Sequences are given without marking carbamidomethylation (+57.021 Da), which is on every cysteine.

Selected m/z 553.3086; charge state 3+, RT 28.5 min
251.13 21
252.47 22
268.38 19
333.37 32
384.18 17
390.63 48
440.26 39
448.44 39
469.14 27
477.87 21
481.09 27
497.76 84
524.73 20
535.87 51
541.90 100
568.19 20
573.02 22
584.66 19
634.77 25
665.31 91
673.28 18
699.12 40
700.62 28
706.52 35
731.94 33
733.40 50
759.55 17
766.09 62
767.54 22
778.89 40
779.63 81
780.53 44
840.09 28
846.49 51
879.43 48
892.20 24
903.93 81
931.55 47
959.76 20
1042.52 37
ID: IAKPEQVINPVFM[Oxidation]R
Probability correct: 90%
Also possible: none found
Modified residues: oxidation on M13; Explained intensity: 24%; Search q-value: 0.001; Stretches of unproven order: I1-K3, P4-V7, F12-R14
Ions assigned:
251.13 21 none
252.47 22 none
268.38 19 none
333.37 32 none
384.18 17 b7²⁺
390.63 48 none
440.26 39 b8²⁺
448.44 39 none
469.14 27 y3
477.87 21 none
481.09 27 none
497.76 84 b9²⁺
524.73 20 none
535.87 51 none
541.90 100 none
568.19 20 y4
573.02 22 none
584.66 19 none
634.77 25 none
665.31 91 y5
673.28 18 y11²⁺
699.12 40 none
700.62 28 none
706.52 35 none
731.94 33 none
733.40 50 none
759.55 17 none
766.09 62 none
767.54 22 none
778.89 40 none
779.63 81 none
780.53 44 none
840.09 28 none
846.49 51 none
879.43 48 b8
892.20 24 y7
903.93 81 none
931.55 47 none
959.76 20 none
1042.52 37 none

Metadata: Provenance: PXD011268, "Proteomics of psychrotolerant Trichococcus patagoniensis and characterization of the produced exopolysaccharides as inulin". The sample was taken from Trichococcus patagoniensis. Conditions of this sample: strain: DSM 18806T; material: cells; treatment: growth at 30 °C; extract: French press lysate, in-gel tryptic digest; fraction: gel slice b. Peptides were produced with trypsin as the protease. Mass spectrometer LTQ Orbitrap, fragmentation CID. Low-resolution MS/MS; allow 0.5 m/z on fragment masses.